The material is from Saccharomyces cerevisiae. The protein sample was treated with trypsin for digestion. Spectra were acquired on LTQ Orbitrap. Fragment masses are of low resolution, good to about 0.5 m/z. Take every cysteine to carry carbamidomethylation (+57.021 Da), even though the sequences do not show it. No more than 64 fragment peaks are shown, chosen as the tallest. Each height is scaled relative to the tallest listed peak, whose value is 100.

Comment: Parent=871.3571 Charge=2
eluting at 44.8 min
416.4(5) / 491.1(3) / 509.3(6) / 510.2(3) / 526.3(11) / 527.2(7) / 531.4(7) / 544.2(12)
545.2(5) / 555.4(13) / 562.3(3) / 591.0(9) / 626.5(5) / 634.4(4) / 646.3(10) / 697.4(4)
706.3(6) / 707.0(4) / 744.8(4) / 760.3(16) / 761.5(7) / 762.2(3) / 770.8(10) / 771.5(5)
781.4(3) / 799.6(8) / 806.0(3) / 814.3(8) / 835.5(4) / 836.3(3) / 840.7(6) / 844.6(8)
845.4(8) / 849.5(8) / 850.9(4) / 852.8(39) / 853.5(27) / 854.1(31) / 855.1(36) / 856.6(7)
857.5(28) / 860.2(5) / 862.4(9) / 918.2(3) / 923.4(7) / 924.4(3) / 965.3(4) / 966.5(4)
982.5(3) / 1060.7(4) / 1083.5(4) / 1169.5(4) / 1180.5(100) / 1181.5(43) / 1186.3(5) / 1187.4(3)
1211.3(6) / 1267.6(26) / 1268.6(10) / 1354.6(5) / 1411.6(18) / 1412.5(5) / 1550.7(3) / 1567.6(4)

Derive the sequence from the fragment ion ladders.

The precursor appears at m/z 871.3571 with charge 2+; its neutral mass is 1740.700 Da.

Start at 19.018 (water plus a proton) and follow the y series from the C-terminus:
y(n) 531.4: +512.4 = a gap, not read here
y(n) 646.3: +114.9 = D
y(n) 760.3: +114.0 = N
y(n) 923.4: +163.1 = Y
y(n) 1083.5: +160.1 = C(+57.02)
y(n) 1180.5: +97.0 = P
y(n) 1267.6: +87.1 = S
y(n) 1354.6: +87.0 = S
y(n) 1411.6: +57.0 = G
What is left from the last y ion to MH+: 330.1 = a gap, not read here

b fragments, read from the N-terminus, starting with one proton (1.007):
b(n) 562.3: +561.3 = a gap, not read here
b(n) 1211.3: +649.0 = a gap, not read here
b(n) 1567.6: +356.3 = a gap, not read here
Last b ion to MH+ minus water: 156.1 = R

Combined: [gap 330.1]GSSPCYND[gap 356.3]R. These steps give only the mass of each gap.

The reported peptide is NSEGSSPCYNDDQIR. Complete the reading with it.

330.1 Da is NSE, whose residues add up to 330.118.
356.3 Da is DQI, whose residues add up to 356.170.
Total: 1740.701 Da calculated, 1740.700 Da from the precursor.

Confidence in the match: secure
Labelled peaks:
531.4: y4
544.2: b6-H2O
562.3: b6
591.0: y9++
634.4: y10++
646.3: y5
706.3: y12++
760.3: y6
761.5: y6 iso1
770.8: y13++
814.3: y14++
862.4: p-H2O++
923.4: y7
924.4: y7 iso1
965.3: b9-NH3
1083.5: y8
1180.5: y9
1181.5: y9 iso1
1211.3: b11
1267.6: y10
1268.6: y10 iso1
1354.6: y11
1411.6: y12
1412.5: y12 iso1
1550.7: b14-NH3
1567.6: b14